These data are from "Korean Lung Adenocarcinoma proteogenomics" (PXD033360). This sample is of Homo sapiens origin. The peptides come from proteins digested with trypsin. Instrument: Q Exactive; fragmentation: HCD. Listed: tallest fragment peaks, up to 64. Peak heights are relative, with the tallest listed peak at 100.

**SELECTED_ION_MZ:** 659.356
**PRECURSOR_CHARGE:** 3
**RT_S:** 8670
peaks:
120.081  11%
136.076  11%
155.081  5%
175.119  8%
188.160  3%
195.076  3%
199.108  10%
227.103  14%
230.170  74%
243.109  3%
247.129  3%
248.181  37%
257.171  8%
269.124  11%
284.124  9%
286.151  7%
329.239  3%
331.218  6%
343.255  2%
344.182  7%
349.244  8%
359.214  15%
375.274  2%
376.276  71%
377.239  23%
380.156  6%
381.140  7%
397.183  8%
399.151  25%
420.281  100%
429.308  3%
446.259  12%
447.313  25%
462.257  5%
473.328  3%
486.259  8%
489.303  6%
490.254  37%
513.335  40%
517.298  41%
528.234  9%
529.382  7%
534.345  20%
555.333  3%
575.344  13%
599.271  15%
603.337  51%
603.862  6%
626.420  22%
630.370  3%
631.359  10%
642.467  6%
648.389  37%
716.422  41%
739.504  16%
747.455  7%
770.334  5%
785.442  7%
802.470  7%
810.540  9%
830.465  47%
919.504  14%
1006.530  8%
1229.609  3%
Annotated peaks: 376.276 -> y_1 +K(tmt) | 513.335 -> y_2 +H | 257.171 -> y_2(2+) | 626.420 -> y_3 +L | 739.504 -> y_4 +L | 810.540 -> y_5 +A | 555.333 -> y_8(2+) +GNQ | 603.862 -> y_9(2+) +P | 377.239 -> b_1 +(tmt)-F | 528.234 -> b_2 +C(triox) | 599.271 -> b_3 +A | 770.334 -> b_5 +GN | 349.244 -> a_1 | 243.109 -> internal AGN | 269.124 -> internal GNP | 397.183 -> internal PGNQ | 120.081 -> imm. F | 230.170 -> intact tag
Candidate: (tmt)-FC(triox)AGNPGNQALLHK(tmt), highly likely
Modifications: a TMT 6/10/11-plex tag on the N-terminus, trioxidation on C2 and a TMT 6/10/11-plex tag on K14
Molecular formula: C80[13C]8H140N22[15N]2O25S
Cleavages seen: 10 of 13
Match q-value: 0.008
Protein match: Inositol 1,4,5-trisphosphate-gated calcium channel ITPR3 (ITPR3, Q14573)
Protein's organism: Homo sapiens
Precursor neutral mass: 1975.046 Da
Likely interfering peptide: (tmt)-EMILNPEGDVNSAK(tmt)/3 at m/z 659.02, with 447.313 -> y_2 | 490.254 -> b_2 | 534.345 -> y_3 | 603.337 -> b_3 | 648.389 -> y_4 | 716.422 -> b_4 | 747.455 -> y_5 | 830.465 -> b_5 | 919.504 -> y_7